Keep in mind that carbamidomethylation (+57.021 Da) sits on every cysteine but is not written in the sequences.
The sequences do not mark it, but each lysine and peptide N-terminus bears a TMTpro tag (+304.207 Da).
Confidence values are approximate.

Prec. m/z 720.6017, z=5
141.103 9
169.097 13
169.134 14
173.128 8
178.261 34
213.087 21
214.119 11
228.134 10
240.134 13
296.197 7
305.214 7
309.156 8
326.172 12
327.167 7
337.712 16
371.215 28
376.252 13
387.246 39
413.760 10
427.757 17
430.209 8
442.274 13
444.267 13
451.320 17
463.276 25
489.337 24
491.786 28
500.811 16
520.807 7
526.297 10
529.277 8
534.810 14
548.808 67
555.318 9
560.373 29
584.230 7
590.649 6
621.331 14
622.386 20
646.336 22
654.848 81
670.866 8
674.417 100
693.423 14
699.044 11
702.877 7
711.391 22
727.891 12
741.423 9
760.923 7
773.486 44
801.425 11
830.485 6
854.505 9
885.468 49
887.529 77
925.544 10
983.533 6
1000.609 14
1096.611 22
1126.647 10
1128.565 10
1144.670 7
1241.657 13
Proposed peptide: HIADLAGNPDLVLPVPAFNVIN(-nh3)GGSHAGNK
Confidence: moderate, 70%
Alternatives: -
Assigned peaks:
ion	m/z
b10^2	654.85
b8^2	548.81
y15^2	885.47
b4^2	371.22
b7^2	491.79
b6^2	463.28
b8	1096.61
b11^2	711.39
b10-NH3^2	646.34
int(PD)	213.09
y3	622.39
b5^2	427.76
y1	451.32
y4	693.42
y10^2	621.33
y10	1241.66
b1	442.27
int(PA)	169.10
y12^2	727.89
int(PDL)	326.17
int(NV)	214.12
y13^2	801.43
y9	1128.57
b6	925.54
b4	741.42
int(PA-CO)	141.10
b5	854.51
int(PAFN)	430.21
y11^2	670.87
int(PAFNV)	529.28
tag ion	305.21
b12^2	760.92
b11-NH3^2	702.88
y15^3	590.65
y5	830.49
y17^2	983.53

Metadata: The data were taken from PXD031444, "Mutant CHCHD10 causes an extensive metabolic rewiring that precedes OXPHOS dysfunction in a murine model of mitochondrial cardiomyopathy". Species sampled: Mus musculus. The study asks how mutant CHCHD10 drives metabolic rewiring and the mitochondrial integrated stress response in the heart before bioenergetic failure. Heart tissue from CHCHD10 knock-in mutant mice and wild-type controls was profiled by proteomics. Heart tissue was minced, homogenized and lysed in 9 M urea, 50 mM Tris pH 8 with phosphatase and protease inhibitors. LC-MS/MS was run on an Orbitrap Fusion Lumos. Recorded for this sample: material: heart. Peptides were produced with trypsin as the protease. Spectra from Orbitrap Fusion Lumos, fragmentation method HCD.